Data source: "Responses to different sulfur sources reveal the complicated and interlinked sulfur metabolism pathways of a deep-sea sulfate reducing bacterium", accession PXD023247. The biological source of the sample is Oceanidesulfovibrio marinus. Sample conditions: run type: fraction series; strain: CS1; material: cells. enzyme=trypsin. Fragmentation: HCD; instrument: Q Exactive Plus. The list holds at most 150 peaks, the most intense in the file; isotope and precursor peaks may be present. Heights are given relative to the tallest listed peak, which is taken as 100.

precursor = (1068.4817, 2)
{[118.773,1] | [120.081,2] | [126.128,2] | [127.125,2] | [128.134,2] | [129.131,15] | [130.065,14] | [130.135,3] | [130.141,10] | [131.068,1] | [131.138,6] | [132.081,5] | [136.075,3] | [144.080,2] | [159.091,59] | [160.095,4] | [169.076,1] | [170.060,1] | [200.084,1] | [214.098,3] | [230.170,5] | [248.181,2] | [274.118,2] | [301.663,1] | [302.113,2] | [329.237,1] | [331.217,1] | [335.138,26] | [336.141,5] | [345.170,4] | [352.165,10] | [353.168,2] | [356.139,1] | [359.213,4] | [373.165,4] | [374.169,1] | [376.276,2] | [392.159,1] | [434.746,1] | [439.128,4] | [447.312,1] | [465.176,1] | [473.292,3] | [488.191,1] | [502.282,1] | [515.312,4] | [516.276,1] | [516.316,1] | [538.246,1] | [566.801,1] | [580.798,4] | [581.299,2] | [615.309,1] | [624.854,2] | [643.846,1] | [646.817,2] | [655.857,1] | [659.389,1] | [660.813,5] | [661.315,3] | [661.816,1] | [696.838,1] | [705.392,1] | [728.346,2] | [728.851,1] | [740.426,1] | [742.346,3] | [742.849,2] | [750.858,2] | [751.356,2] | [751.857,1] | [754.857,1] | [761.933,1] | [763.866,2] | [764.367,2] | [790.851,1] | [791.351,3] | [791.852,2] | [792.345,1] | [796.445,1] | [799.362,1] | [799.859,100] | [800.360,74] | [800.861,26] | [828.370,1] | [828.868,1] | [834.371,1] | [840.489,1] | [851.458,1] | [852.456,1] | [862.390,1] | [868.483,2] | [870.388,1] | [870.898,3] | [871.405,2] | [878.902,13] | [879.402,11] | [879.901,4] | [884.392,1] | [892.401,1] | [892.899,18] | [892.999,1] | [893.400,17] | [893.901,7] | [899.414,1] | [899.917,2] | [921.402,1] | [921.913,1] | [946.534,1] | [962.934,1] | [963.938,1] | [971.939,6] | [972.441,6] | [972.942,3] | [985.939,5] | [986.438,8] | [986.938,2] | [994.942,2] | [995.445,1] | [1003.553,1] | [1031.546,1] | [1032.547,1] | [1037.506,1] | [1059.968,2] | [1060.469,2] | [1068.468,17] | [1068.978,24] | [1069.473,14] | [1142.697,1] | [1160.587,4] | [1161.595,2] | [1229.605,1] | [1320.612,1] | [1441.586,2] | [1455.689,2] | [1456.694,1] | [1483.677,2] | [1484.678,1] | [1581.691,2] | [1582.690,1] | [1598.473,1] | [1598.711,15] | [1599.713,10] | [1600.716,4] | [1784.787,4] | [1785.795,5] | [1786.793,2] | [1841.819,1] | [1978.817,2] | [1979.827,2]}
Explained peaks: y2 at 352.165; y3 at 538.246; b1 at 359.213; b2 at 515.312; b4 at 740.426; b5 at 868.483; b6 at 1031.546; b6++ at 516.276; b7 at 1160.587; b7++ at 580.798; b8 at 1320.612; b8++ at 660.813; b9 at 1483.677; b9++ at 742.346; b10 at 1598.711; b10++ at 799.859; b11 at 1784.787; b11++ at 892.899; b12++ at 985.939; b5-NH3 at 851.458; b10-NH3 at 1581.691; b10-H2O++ at 790.851; b10-NH3++ at 791.351; b11-NH3++ at 884.392; a1 at 331.217; a5 at 840.489; a6 at 1003.553; a9 at 1455.689; prec-NH3++ at 1059.968; int(DW-CO) at 274.118; int(DW) at 302.113; int(WW-CO) at 345.170; int(WW) at 373.165; int(C[Carbamidomethyl]YD) at 439.128; int(YDW) at 465.176; int(DWW) at 488.191; F immonium at 120.081; Y immonium at 136.075; W immonium at 159.091; intact tag at 230.170; tag reporter at 126.128; tag reporter at 127.125; tag reporter at 128.134; tag reporter at 129.131; tag reporter at 130.135; tag reporter at 130.141; tag reporter at 131.138; W immonium 13C at 160.095; y2 13C at 353.168; int(WW) 13C at 374.169; b2 13C at 516.316; b7++ 13C at 581.299; b8++ 13C at 661.315; b8++ 13C2 at 661.816; b9++ 13C at 742.849; b10-NH3++ 13C at 791.852; b10++ 13C at 800.360; b10++ 13C2 at 800.861; b5-NH3 13C at 852.456; b11++ 13C at 893.400; b11++ 13C2 at 893.901; b12++ 13C at 986.438; b12++ 13C2 at 986.938; b6 13C at 1032.547; prec-NH3++ 13C at 1060.469; b7 13C at 1161.595; a9 13C at 1456.694; b9 13C at 1484.678; b10-NH3 13C at 1582.690; b10 13C at 1599.713; b10 13C2 at 1600.716; b11 13C at 1785.795; b11 13C2 at 1786.793
Best match: [TMT6plex]-ERPQQYEC[Carbamidomethyl]YDWWF (near certain)
Mods: a TMT 6/10/11-plex tag on the N-terminus and carbamidomethylation on C8; Monoisotopic mass: 2134.9410 Da; Mass error: +3.7 ppm; Share of listed intensity explained: 69%; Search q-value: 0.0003; Precursor neutral mass: 2134.949 Da; Specificity: one end was not made by the enzyme